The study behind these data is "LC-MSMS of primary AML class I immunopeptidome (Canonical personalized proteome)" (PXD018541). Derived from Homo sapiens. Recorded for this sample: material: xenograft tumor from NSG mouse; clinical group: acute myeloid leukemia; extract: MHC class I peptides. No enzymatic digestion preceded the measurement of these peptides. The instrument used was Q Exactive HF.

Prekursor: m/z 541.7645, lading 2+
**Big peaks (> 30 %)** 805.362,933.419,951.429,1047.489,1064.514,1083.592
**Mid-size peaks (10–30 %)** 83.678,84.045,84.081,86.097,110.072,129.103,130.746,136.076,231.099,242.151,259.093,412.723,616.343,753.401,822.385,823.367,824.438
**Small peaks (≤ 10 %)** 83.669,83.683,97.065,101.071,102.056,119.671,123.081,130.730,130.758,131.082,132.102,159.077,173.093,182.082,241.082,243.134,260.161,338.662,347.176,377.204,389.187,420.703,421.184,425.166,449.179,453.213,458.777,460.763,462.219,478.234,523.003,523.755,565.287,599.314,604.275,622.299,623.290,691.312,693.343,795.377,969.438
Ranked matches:
  EEAHRAEQL, probability 0.99
Molecular formula: C44H71N15O17
Calculated monoisotopic mass: 1081.5152 Da
Bond coverage: 6 of 8
Source protein: Thioredoxin-related transmembrane protein 4 (TMX4, Q9H1E5)
Residues: 233-241
Taxon: Homo sapiens
Precursor neutral mass: 1081.514 Da
Stretches of unproven order: A6-E7
Annotation:
132.102: y1+
260.161: y2+
616.343: y5+
753.401: y6+
377.204: y6++
824.438: y7+
412.723: y7++
259.093: b2+
623.290: b5+
823.367: b7+
951.429: b8+
242.151: y2-H2O+
243.134: y2-NH3+
599.314: y5-NH3+
241.082: b2-H2O+
449.179: b4-H2O+
338.662: b6-H2O++
805.362: b7-H2O+
933.419: b8-H2O+
102.056: a1+
231.099: a2+
795.377: a7+
84.045: imm. E-H2O
86.097: imm. L/I
101.071: imm. Q
110.072: imm. H